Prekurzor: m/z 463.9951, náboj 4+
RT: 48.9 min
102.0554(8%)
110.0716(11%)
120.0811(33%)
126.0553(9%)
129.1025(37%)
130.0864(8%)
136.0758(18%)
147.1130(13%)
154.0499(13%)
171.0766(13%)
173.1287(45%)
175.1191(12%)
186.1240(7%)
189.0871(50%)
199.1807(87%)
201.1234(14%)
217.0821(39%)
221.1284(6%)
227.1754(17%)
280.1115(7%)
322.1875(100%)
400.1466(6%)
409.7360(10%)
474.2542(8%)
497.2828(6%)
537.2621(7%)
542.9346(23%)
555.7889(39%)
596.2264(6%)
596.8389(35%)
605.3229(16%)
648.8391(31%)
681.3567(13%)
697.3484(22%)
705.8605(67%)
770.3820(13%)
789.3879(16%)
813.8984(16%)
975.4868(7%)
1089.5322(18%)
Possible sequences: {"LISENSVYEKRPDFR": "99%"}
Modified residues: none; Monoisotopic mass: 1851.9479 Da; Error: +1.8 ppm; Explained intensity: 74%; Source protein: Chromatin assembly factor 1 subunit A (CHAF1A, Q13111); Location: 801-815; Organism: Homo sapiens; Measured neutral mass: 1851.951 Da
Fragment matches: 102.06 is immonium E, 120.08 is immonium F, 136.08 is immonium Y, 173.13 is IS-CO internal, 175.12 is y1, 189.09 is SE-CO internal, 199.18 is a2, 201.12 is IS internal, 217.08 is SE internal, 227.18 is b2, 322.19 is y2, 409.74 is y6²⁺, 474.25 is y7²⁺, 497.28 is KRPD internal, 542.93 is y13³⁺, 555.79 is y8²⁺, 605.32 is y9²⁺, 648.84 is y10²⁺, 697.35 is y11-NH3²⁺, 705.86 is y11²⁺, 770.38 is y12²⁺, 813.90 is y13²⁺

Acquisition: The sample material stems from Homo sapiens. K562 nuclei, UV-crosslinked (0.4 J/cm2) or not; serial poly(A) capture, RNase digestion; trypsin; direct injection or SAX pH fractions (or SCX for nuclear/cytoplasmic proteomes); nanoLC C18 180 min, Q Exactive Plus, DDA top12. Sample conditions: strain: K562; material: cytoplasmic fraction; extract: total protein; method: nanoLC-MS/MS Q Exactive Plus, data-dependent; fraction: unfractionated. Digestion was done with trypsin. For these spectra the fragmentation method was HCD.